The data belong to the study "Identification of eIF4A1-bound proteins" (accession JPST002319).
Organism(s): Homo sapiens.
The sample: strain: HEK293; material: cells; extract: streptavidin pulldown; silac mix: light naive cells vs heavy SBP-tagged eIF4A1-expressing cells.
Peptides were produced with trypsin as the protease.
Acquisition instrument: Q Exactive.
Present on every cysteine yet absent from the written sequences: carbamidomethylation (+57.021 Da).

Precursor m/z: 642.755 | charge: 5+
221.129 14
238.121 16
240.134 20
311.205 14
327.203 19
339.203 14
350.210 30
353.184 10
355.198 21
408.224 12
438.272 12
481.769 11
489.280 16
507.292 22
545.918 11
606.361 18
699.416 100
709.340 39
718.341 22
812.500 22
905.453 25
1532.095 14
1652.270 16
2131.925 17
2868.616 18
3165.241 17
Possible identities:
1. VAPAPAAVVPPTGPGMAPVPTGVFTDIPISNIR [0.60]
Interpreted peaks: [(489.280, "y4"), (699.416, "y6 +PI"), (350.210, "y6(2+)"), (812.500, "y7 +I"), (339.203, "b4"), (507.292, "b6 +PA"), (311.205, "a4"), (240.134, "internal-APA"), (353.184, "internal-PPTG"), (355.198, "internal-VPTG"), (408.224, "internal-PAPAA"), (438.272, "internal-PAAVV")]